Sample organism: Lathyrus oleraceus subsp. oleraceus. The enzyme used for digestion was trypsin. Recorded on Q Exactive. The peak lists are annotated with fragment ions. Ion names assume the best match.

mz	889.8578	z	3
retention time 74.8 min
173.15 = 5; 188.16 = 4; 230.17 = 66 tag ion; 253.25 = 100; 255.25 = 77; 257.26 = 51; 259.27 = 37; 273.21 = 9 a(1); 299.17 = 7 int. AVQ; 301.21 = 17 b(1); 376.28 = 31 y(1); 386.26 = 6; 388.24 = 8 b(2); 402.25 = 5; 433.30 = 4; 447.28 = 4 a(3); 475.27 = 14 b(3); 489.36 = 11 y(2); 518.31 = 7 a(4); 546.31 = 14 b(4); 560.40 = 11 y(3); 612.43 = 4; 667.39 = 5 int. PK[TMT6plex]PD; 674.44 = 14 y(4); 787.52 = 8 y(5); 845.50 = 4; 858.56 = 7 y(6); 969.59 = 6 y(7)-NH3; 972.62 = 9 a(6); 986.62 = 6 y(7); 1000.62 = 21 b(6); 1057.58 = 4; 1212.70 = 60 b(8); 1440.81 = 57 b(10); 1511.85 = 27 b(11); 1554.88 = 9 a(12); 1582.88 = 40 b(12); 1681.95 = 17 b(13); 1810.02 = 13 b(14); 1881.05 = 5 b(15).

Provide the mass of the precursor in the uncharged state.
Take the m/z, subtract 1.00728, multiply what remains by 3, and you get 2666.552 Da.

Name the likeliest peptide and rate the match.
[TMT6plex]-ASSAPK[TMT6plex]PDIDAAVQALNALK[TMT6plex]
Conf.: 99%

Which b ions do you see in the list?
b1, b2, b3, b4, b6, b8, b10, b11, b12, b13, b14 and b15.

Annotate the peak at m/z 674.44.
Peak at m/z 674.44, assigned y(4): the last 4 residues (NALK), charge 1+.